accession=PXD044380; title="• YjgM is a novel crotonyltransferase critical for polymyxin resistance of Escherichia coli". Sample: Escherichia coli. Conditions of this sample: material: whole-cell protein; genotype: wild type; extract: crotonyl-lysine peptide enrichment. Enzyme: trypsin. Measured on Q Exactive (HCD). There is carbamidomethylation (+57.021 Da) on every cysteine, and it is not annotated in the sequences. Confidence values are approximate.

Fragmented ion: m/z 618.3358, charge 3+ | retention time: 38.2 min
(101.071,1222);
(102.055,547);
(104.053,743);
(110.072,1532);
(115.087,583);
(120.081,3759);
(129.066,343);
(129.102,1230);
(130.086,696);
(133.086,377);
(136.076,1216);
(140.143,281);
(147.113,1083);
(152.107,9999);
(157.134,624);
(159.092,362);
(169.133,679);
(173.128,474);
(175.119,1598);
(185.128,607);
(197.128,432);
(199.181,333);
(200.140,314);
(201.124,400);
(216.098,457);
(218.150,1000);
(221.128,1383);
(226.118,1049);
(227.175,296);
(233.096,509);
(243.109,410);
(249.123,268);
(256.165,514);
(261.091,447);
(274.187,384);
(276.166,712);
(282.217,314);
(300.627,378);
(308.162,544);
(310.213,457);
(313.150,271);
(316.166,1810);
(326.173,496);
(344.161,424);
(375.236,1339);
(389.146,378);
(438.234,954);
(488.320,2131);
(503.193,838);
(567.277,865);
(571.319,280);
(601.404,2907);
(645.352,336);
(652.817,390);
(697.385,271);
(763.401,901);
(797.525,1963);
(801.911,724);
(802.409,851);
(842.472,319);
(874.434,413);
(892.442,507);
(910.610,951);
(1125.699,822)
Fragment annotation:
175.119  y1 +R
276.166  y2 +T
375.236  y3 +V
488.320  y4 +L
601.404  y5 +L
797.525  y6 +K(+68.03)
910.610  y7 +L
1125.699  y9 +SQ
261.091  b2 +ME
389.146  b3 +Q
503.193  b4 +N
233.096  a2
313.150  PQS internal
101.071  imm(Q)
102.055  imm(E)
104.053  imm(M)
Rank 1: MEQNPQSQLK(+68.03)LLVTR, probability 99%
Share of listed intensity explained: 29%
Bonds covered: 11 of 14
Protein's organism: Escherichia coli
Measured neutral mass: 1851.986 Da
Residues whose order the peaks leave open: M1-E2, P5-Q6, S7-Q8